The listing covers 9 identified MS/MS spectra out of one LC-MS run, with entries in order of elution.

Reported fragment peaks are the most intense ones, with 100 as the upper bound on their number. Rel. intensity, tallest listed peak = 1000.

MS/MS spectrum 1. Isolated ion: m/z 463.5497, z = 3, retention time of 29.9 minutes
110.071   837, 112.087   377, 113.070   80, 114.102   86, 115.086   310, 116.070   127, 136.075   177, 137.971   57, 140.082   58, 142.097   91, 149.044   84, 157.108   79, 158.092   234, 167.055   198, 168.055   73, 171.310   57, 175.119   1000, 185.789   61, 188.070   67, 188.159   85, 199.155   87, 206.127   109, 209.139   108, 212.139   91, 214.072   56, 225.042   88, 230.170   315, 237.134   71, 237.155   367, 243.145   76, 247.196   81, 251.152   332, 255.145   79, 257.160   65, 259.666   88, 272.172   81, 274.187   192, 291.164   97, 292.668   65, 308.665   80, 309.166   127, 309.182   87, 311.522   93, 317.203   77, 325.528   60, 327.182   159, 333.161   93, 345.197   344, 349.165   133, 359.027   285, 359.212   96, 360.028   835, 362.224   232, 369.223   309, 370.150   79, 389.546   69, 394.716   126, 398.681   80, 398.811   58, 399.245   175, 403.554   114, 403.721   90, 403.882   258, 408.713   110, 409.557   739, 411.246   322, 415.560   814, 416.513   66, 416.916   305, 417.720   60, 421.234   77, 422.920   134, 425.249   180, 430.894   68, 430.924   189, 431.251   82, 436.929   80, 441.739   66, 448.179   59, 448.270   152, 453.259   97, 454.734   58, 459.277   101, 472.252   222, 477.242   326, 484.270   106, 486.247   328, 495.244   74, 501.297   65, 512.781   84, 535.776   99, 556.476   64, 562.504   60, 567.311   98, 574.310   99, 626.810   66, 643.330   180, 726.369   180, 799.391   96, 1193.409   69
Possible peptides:
* [+229.1629]-DRM[+15.9949]S[+79.9663]YHVR (confidence 98%)
Annotation: y1 +R at 175.119, y2 +V at 274.187, y3 +H at 411.246, y3++ at 206.127, y4 +Y at 574.310, b1 +[+229.1629]-D at 345.197, b2 +R at 501.297, b2++ at 251.152, y1-H2O at 157.108, y1-NH3 at 158.092, y2-NH3 at 257.160, y5-H3PO4 at 643.330, b2-NH3 at 484.270, a1 at 317.203, parent-H3PO4+++ at 430.894, Imm-H at 110.071, Imm-R-NH3 at 112.087, Imm-Y at 136.075, intact tag at 230.170

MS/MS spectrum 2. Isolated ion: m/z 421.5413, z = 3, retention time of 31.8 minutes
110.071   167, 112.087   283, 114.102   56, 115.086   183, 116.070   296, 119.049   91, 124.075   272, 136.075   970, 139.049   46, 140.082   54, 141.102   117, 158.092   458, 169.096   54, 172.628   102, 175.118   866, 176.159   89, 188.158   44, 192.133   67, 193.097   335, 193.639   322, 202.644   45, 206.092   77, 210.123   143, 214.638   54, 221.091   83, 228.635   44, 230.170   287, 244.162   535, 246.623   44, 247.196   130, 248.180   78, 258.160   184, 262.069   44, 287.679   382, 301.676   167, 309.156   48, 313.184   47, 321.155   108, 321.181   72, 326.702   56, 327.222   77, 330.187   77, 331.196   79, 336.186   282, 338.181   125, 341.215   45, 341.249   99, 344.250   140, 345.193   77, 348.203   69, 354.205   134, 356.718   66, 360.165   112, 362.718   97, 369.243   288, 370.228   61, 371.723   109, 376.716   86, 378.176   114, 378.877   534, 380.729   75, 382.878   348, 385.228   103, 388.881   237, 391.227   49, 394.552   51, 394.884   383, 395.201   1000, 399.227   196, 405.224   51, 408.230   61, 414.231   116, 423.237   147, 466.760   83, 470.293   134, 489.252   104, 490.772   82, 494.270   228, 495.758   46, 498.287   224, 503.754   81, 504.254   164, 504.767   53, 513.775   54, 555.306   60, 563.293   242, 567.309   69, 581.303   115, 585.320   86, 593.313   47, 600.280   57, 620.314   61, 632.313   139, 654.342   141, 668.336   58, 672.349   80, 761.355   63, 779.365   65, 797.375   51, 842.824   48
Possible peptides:
* [+229.1629]-RESS[+79.9663]VGYR (confidence 95%)
Annotation: y1 +R at 175.118, y2 +Y at 338.181, y3 +G at 395.201, y4 +V at 494.270, b1++ +[+229.1629]-R at 193.639, b2++ +E at 258.160, b3++ +S at 301.676, y1-NH3 at 158.092, y2-NH3 at 321.155, y3-NH3 at 378.176, y5-H3PO4 at 563.293, y7-H3PO4 at 779.365, b2-NH3 at 498.287, b3-NH3 at 585.320, b4-H3PO4++ at 336.186, b6-H3PO4++ at 414.231, b7-H3PO4++ at 495.758, parent-H3PO4+++ at 388.881, Imm-R-NH3 at 112.087, Imm-Y at 136.075, intact tag at 230.170

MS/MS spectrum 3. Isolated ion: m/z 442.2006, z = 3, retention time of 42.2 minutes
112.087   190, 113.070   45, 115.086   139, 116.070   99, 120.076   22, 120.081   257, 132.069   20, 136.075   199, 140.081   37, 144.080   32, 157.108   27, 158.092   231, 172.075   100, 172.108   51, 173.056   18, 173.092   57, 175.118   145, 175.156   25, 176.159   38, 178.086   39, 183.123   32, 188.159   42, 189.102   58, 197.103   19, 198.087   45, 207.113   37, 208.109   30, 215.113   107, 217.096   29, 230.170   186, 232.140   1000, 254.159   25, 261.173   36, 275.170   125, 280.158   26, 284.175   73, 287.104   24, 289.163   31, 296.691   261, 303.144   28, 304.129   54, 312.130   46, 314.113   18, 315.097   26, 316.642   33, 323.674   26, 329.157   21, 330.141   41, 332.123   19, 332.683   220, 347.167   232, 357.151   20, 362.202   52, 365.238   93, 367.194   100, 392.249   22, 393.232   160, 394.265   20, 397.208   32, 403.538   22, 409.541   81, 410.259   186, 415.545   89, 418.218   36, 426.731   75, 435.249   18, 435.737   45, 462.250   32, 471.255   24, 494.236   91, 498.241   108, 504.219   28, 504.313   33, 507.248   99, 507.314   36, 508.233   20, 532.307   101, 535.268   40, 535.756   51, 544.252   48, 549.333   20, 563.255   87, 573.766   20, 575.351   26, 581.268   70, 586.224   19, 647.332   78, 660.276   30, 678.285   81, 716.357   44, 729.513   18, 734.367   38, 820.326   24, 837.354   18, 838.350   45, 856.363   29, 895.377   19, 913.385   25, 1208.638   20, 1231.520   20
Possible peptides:
* [+229.1629]-YRDS[+79.9663]FDGR (confidence 99%)
Annotation: y1 +R at 175.118, y2 +G at 232.140, y3 +D at 347.167, y4 +F at 494.236, b1 +[+229.1629]-Y at 393.232, b2 +R at 549.333, b2++ at 275.170, b3++ +D at 332.683, y1-H2O at 157.108, y1-NH3 at 158.092, y2-NH3 at 215.113, y3-H2O at 329.157, y3-NH3 at 330.141, y5-H3PO4 at 563.255, y6-H3PO4 at 678.285, b2-NH3 at 532.307, b3-NH3 at 647.332, b4-H3PO4++ at 367.194, b6-H3PO4++ at 498.241, a1 at 365.238, parent-H3PO4+++ at 409.541, int(DG) at 173.056, Imm-R-NH3 at 112.087, Imm-F at 120.081, Imm-Y at 136.075, intact tag at 230.170

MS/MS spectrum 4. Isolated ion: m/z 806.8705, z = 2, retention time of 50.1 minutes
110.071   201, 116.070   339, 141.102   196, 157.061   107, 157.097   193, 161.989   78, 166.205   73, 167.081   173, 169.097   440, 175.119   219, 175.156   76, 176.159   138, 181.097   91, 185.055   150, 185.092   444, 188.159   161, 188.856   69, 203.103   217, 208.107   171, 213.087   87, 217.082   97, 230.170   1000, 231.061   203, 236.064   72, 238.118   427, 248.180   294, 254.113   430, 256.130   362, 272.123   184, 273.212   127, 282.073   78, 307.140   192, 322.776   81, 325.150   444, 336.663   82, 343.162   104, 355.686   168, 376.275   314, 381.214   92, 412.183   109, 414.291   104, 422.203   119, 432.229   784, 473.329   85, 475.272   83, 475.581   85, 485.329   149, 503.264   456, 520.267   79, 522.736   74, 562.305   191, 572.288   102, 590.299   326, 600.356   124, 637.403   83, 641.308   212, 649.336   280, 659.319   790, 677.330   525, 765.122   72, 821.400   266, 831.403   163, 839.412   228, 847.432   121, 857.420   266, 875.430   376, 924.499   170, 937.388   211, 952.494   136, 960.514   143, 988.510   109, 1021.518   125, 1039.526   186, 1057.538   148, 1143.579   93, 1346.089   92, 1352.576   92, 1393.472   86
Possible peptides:
* [+229.1629]-SDASSPTIS[+79.9663]PASSP (confidence 90%)
Annotation: y1 +P at 116.070, y2 +S at 203.103, b2 +[+229.1629]-SD at 432.229, b3 +A at 503.264, b4 +S at 590.299, b5 +S at 677.330, b7 +PT at 875.430, b8 +I at 988.510, y2-H2O at 185.092, y3-H2O at 272.123, y4-H2O at 343.162, b4-H2O at 572.288, b5-H2O at 659.319, b7-H2O at 857.420, b9-H3PO4 at 1057.538, a3 at 475.272, a4 at 562.305, a5 at 649.336, a7 at 847.432, a8 at 960.514, int(PAS-H2O) at 238.118, int(PAS) at 256.130, intact tag at 230.170

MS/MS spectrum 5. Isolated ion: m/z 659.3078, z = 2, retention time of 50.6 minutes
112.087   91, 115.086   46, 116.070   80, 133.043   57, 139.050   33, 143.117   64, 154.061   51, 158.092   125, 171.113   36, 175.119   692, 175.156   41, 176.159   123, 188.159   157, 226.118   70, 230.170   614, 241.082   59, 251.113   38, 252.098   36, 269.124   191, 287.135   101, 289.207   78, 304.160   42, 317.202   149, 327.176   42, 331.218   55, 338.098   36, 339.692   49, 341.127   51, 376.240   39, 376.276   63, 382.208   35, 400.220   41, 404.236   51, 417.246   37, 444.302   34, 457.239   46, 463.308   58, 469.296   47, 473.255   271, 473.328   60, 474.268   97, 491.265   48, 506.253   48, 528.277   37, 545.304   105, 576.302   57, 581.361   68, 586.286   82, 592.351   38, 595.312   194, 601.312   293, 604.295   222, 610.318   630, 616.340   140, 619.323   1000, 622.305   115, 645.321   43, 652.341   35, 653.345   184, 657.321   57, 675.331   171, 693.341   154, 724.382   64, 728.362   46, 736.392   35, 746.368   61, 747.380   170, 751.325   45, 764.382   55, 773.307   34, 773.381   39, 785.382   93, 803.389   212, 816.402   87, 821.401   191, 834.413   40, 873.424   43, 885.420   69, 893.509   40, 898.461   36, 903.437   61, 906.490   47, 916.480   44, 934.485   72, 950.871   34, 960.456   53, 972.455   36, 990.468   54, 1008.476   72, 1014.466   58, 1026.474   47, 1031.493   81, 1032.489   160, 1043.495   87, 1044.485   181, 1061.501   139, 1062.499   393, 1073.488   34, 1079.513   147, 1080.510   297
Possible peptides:
* [+229.1629]-SSS[+79.9663]MAAGLER (confidence 85%)
* [+229.1629]-SS[+79.9663]SMAAGLER (confidence 10%)
Annotation (top candidate): y1 +R at 175.119, y2 +E at 304.160, y3 +L at 417.246, y4 +G at 474.268, y5 +A at 545.304, y6 +A at 616.340, y7 +M at 747.380, b1 +[+229.1629]-S at 317.202, b2 +S at 404.236, b5 +S[+79.9663]MA at 773.307, y1-NH3 at 158.092, y2-NH3 at 287.135, y3-NH3 at 400.220, y4-NH3 at 457.239, y5-NH3 at 528.277, y8-H3PO4 at 816.402, y9-H3PO4 at 903.437, b3-H3PO4 at 473.255, b4-H3PO4 at 604.295, b5-H3PO4 at 675.331, b6-H3PO4 at 746.368, b7-H3PO4 at 803.389, b8-H3PO4 at 916.480, a1 at 289.207, a2 at 376.240, parent-H3PO4++ at 610.318, Imm-R-NH3 at 112.087, intact tag at 230.170

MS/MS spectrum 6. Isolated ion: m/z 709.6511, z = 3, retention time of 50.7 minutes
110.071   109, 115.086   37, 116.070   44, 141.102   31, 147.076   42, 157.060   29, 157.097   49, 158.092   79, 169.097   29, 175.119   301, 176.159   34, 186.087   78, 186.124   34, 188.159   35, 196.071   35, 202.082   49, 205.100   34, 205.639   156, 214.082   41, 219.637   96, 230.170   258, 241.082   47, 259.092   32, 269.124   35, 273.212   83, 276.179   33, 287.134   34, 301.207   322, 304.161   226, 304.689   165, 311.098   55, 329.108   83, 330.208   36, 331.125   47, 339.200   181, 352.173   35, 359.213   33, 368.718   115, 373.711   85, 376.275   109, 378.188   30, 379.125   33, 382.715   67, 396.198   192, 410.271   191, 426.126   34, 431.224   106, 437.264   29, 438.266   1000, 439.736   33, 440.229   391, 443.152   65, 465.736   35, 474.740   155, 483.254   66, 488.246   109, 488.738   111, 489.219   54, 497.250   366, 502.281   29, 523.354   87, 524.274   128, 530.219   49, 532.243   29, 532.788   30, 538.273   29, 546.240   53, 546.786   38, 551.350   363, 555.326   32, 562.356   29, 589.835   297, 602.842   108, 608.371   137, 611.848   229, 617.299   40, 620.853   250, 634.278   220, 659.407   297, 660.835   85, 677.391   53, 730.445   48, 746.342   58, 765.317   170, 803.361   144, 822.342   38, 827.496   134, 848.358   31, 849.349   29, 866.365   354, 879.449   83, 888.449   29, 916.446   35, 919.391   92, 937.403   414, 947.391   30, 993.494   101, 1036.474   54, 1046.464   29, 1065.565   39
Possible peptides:
* [+229.1629]-AHLGS[+79.9663]SDNVATMSNEER (confidence 85%)
* [+229.1629]-AHLGSS[+79.9663]DNVATMSNEER (confidence 15%)
Annotation (top candidate): y1 +R at 175.119, y2 +E at 304.161, y5 +SNE at 634.278, y6 +M at 765.317, y7 +T at 866.365, y8 +A at 937.403, y9 +V at 1036.474, b1 +[+229.1629]-A at 301.207, b2 +H at 438.266, b2++ at 219.637, b3 +L at 551.350, b3++ at 276.179, b4 +G at 608.371, b4++ at 304.689, b7++ +S[+79.9663]SD at 489.219, b8++ +N at 546.240, y1-NH3 at 158.092, y2-NH3 at 287.134, y4-NH3 at 530.219, y7-H2O at 848.358, y8-H2O at 919.391, b5-H3PO4 at 677.391, b5-H3PO4++ at 339.200, b6-H3PO4++ at 382.715, b7-H3PO4 at 879.449, b7-H3PO4++ at 440.229, b8-H3PO4 at 993.494, b8-H3PO4++ at 497.250, b9-H3PO4++ at 546.786, a1 at 273.212, a2 at 410.271, a3 at 523.354, int(SN) at 202.082, int(EE-H2O) at 241.082, int(EE) at 259.092, int(SNE) at 331.125, Imm-H at 110.071, intact tag at 230.170

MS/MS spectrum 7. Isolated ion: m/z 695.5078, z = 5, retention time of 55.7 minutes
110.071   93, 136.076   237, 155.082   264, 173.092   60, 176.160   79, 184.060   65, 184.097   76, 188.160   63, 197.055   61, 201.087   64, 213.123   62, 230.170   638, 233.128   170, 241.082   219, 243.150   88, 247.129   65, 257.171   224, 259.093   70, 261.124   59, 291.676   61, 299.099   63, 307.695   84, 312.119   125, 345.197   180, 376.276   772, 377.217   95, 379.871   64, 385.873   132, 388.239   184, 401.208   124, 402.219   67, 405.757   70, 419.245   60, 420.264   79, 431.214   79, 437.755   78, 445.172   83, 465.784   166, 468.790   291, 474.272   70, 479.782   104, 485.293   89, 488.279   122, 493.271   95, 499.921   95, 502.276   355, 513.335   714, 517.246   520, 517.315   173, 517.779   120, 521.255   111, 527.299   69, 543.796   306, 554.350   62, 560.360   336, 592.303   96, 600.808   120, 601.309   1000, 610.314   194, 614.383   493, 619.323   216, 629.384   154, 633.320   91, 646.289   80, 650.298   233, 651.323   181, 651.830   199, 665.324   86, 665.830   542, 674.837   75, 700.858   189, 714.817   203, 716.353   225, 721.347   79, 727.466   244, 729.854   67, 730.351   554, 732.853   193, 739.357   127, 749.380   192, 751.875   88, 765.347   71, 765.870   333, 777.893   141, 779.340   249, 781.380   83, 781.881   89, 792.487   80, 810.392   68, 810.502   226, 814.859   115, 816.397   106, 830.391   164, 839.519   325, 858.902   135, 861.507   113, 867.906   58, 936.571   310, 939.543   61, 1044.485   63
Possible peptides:
* [+229.1629]-DGDEK[+229.1629]T[+79.9663]DEEAEGPYS[+79.9663]DNEM[+15.9949]LTHK[+229.1629] (confidence 99%)
Annotation: y1 +K[+229.1629] at 376.276, y2 +H at 513.335, y2++ at 257.171, y3 +T at 614.383, y3++ at 307.695, y4 +L at 727.466, y5++ +M[+15.9949] at 437.755, b1 +[+229.1629]-D at 345.197, b2 +G at 402.219, b3 +D at 517.246, b4 +E at 646.289, b5++ +K[+229.1629] at 502.276, b7++ +T[+79.9663]D at 650.298, b8++ +E at 714.817, b9++ +E at 779.340, b10++ +A at 814.859, y5-CH4SO at 810.502, y5-CH4SO++ at 405.757, y6-CH4SO at 939.543, y9-H3PO4++ at 651.323, y10-H3PO4++ at 732.853, y11-H3PO4++ at 781.380, b5-H2O++ at 493.271, b6-H3PO4++ at 543.796, b7-H3PO4++ at 601.309, b8-H3PO4++ at 665.830, b9-H3PO4++ at 730.351, b10-H3PO4++ at 765.870, b11-H3PO4++ at 830.391, b12-H3PO4++ at 858.902, int(GP) at 155.082, int(EA-CO) at 173.092, int(EA) at 201.087, int(PY-CO) at 233.128, int(EE-H2O) at 241.082, int(EE) at 259.093, int(PY) at 261.124, Imm-H at 110.071, Imm-Y at 136.076, intact tag at 230.170, y9-H3PO4++ isotope at 651.830, y11-H3PO4++ isotope at 781.881

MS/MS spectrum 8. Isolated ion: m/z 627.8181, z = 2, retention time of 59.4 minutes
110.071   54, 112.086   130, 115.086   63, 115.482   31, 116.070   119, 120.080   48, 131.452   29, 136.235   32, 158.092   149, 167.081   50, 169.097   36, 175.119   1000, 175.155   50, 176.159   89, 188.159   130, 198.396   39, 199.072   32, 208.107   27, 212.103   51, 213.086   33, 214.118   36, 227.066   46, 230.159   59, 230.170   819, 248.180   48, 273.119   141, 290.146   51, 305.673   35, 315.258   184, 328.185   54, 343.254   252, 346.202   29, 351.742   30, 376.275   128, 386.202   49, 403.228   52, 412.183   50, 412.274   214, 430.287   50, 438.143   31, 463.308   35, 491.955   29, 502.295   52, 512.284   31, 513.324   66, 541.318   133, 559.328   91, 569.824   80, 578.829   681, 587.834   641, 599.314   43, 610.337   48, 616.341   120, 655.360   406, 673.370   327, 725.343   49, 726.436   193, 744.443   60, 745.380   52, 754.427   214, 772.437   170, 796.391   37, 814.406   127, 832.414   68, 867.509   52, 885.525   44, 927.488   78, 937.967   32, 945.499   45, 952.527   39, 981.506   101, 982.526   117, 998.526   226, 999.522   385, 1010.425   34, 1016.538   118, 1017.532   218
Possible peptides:
* [+229.1629]-LS[+79.9663]ENVIDR (confidence 99%)
Annotation: y1 +R at 175.119, y2 +D at 290.146, y3 +I at 403.228, y4 +V at 502.295, y5 +N at 616.341, y6 +E at 745.380, b1 +[+229.1629]-L at 343.254, y1-NH3 at 158.092, y2-NH3 at 273.119, y3-NH3 at 386.202, y5-NH3 at 599.314, y7-H3PO4 at 814.406, b2-H3PO4 at 412.274, b3-H3PO4 at 541.318, b4-H3PO4 at 655.360, b5-H3PO4 at 754.427, b6-H3PO4 at 867.509, a1 at 315.258, parent-H3PO4++ at 578.829, int(NV) at 214.118, int(VID) at 328.185, Imm-R-NH3 at 112.086, intact tag at 230.170

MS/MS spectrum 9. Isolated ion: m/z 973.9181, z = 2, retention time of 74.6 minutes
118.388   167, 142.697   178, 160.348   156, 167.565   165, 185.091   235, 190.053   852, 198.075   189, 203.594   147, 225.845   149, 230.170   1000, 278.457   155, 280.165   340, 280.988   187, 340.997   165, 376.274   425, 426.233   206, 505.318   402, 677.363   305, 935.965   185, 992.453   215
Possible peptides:
* [+42.0106]-M[+15.9949]LPSLQES[+79.9663]MDGDEK[+229.1629] (confidence 85%)
Annotation: y1 +K[+229.1629] at 376.274, y2 +E at 505.318, y4 +GD at 677.363, b1 +[+42.0106]-M[+15.9949] at 190.053, y7-H3PO4 at 992.453, int(PSLQ) at 426.233, intact tag at 230.170

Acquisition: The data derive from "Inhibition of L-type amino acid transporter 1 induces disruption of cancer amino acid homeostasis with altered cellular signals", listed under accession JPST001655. Organism: Homo sapiens. Recorded for this sample: material: biliary tract cancer cells; strain: KKU-100; time: 30 min; extract: Fe(III)-IMAC phosphopeptide enrichment. Cleaved with trypsin. Instrument: Q Exactive.